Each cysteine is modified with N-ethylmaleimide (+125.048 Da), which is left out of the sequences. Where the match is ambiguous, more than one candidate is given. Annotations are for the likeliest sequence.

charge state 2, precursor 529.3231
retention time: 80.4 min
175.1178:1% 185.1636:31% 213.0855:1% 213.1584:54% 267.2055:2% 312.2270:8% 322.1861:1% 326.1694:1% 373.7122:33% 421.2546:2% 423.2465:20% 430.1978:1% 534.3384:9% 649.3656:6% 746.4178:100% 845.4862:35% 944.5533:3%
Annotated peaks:
175.12 → y1
322.19 → y2
421.25 → y3
534.34 → y4
649.37 → y5
746.42 → y6
373.71 → y6 2+
845.49 → y7
423.25 → y7 2+
944.55 → y8
213.16 → b2
312.23 → b3
185.16 → a2
213.09 → int(PD)
326.17 → int(PDL)
Peptide call: LVVPDLVFR
Reliability: firm
Other possibilities: none found
Calculated monoisotopic mass: 1056.6332 Da
Error: -1.4 ppm
Cleavages seen: 8 of 8
Precursor neutral mass: 1056.632 Da

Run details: Species listed for the study: Yarrowia lipolytica and Rhodotorula toruloides. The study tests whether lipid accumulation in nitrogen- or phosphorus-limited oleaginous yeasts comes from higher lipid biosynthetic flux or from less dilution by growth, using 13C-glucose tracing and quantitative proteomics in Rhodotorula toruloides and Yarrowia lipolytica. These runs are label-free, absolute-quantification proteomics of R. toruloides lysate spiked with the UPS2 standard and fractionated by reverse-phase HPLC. The sample: strain: IFO0880; material: cells; method: label-free data-dependent acquisition, Orbitrap Fusion Lumos. The proteins had been digested by trypsin. Peptide fragmentation: HCD.